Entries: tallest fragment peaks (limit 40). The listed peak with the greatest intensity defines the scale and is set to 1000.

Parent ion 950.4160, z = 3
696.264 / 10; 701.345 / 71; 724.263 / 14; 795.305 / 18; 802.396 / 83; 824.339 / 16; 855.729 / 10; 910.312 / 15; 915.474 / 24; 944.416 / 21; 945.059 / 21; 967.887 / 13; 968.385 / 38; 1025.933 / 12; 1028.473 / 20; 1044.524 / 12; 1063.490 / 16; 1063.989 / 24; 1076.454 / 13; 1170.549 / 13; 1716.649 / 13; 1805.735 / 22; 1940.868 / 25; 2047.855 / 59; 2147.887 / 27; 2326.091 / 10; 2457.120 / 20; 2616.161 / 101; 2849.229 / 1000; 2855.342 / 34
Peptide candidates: {"SFC[Carbamidomethyl]DDVADPVHC[Propionamide]TESAELTPDNLDK": "very low"}
Measured neutral mass: 2848.226 Da
Fragment matches: 696.264 (a6); 701.345 (y6); 724.263 (b6); 795.305 (b7); 802.396 (y7); 824.339 (b14++); 910.312 (b8); 915.474 (y8); 944.416 (p-H2O+++); 967.887 (b17++); 1044.524 (y9); 1063.490 (y19++); 1063.989 (y19++ iso1); 1170.549 (y21++); 1716.649 (b15-H2O); 1805.735 (b16); 2047.855 (b18); 2849.229 (p)

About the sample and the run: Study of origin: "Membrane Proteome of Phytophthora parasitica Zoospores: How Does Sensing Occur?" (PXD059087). Sample organism: Phytophthora nicotianae. Conditions of this sample: material: zoospore cell body membrane fraction; time: zoospore stage; medium: V8 liquid medium, then 2% water agar for 7 days, zoospores released in water; extract: membrane-enriched (Mem-PER), SDS-PAGE gel band in-gel tryptic digest. Digestion was done with trypsin. Mass spectrometer: timsTOF Pro.